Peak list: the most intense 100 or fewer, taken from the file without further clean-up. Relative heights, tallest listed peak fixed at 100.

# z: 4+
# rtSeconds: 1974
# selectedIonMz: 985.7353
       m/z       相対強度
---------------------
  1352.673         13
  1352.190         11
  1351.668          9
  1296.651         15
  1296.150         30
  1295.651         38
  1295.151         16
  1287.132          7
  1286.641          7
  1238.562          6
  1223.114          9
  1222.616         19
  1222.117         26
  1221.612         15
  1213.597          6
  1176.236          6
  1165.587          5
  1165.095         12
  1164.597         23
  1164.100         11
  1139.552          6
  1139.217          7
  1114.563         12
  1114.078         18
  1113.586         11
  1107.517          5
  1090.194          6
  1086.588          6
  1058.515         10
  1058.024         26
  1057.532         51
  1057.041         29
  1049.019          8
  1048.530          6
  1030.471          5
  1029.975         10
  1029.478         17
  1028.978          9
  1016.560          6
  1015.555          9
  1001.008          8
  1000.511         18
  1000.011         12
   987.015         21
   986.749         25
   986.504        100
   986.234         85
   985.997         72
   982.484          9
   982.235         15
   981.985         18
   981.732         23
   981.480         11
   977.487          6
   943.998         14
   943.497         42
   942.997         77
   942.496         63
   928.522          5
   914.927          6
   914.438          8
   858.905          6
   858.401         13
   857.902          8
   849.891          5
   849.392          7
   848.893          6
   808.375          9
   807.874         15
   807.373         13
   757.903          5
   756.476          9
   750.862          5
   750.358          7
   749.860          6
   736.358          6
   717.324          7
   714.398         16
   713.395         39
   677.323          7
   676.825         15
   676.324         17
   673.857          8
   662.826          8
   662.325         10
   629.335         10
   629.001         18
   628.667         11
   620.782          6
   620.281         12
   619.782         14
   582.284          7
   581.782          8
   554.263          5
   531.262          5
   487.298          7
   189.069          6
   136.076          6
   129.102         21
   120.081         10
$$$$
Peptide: MGVKDADKDFMIFDTLNDPQESKDLASSKPELQAR, 99%
Cleavages seen: 17 of 34
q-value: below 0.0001
Organism: Akkermansia muciniphila
Precursor neutral mass: 3938.912 Da
Order not fixed by the main ion series: M1-G2, V3-D5, A6-D7, K8-F10, P19-L25, S28-K29, P30-E31, L32-R35
Ions assigned: 120.081 imm(F), 189.069 b2, 487.298 y4, 531.262 b5, 554.263 b10²⁺, 619.782 b11²⁺, 620.281 b11²⁺ isotope, 620.782 b11²⁺ 2nd isotope, 628.667 y17³⁺, 629.001 y17³⁺ isotope, 629.335 y17³⁺ 2nd isotope, 676.324 b12²⁺, 676.825 b12²⁺ isotope, 677.323 b12²⁺ 2nd isotope, 713.395 y6, 714.398 y6 isotope, 717.324 b7, 749.860 b13²⁺, 750.358 b13²⁺ isotope, 750.862 b13²⁺ 2nd isotope, 807.373 b14²⁺, 807.874 b14²⁺ isotope, 808.375 b14²⁺ 2nd isotope, 848.893 b15-H2O²⁺, 849.392 b15-H2O²⁺ isotope, 849.891 b15-H2O²⁺ 2nd isotope, 857.902 b15²⁺, 858.401 b15²⁺ isotope, 858.905 b15²⁺ 2nd isotope, 914.438 b16²⁺, 928.522 y8, 942.496 y17²⁺, 942.997 y17²⁺ isotope, 943.497 y17²⁺ 2nd isotope, 943.998 y17²⁺ 3rd isotope, 981.480 p-NH3⁴⁺, 981.732 p-NH3⁴⁺ isotope, 981.985 p-NH3⁴⁺ 2nd isotope, 982.235 p-NH3⁴⁺ 3rd isotope, 1000.011 y18²⁺, 1000.511 y18²⁺ isotope, 1001.008 y18²⁺ 2nd isotope, 1015.555 y9, 1016.560 y9 isotope, 1028.978 b18²⁺, 1029.478 b18²⁺ isotope, 1029.975 b18²⁺ 2nd isotope, 1030.471 b18²⁺ 3rd isotope, 1057.041 y19²⁺, 1086.588 y10, 1107.517 b10, 1164.100 y21²⁺, 1164.597 y21²⁺ isotope, 1165.095 y21²⁺ 2nd isotope, 1165.587 y21²⁺ 3rd isotope, 1221.612 y22²⁺, 1222.117 y22²⁺ isotope, 1222.616 y22²⁺ 2nd isotope, 1223.114 y22²⁺ 3rd isotope, 1238.562 b11, 1286.641 y23-NH3²⁺, 1287.132 y23-NH3²⁺ isotope, 1295.151 y23²⁺, 1295.651 y23²⁺ isotope, 1296.150 y23²⁺ 2nd isotope, 1296.651 y23²⁺ 3rd isotope

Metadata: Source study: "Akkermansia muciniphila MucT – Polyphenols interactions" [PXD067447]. The biological material was derived from Akkermansia muciniphila ATCC BAA-835. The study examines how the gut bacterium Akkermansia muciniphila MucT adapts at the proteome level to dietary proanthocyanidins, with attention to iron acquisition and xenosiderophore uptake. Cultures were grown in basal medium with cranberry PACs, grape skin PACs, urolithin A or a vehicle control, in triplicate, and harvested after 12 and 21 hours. Conditions of this sample: strain: MucT (ATCC BAA-835); material: cells; medium: basal medium; treatment: vehicle control; time: 12 h. The protease here was trypsin. Fragmentation by HCD; spectra measured on Orbitrap Exploris 480.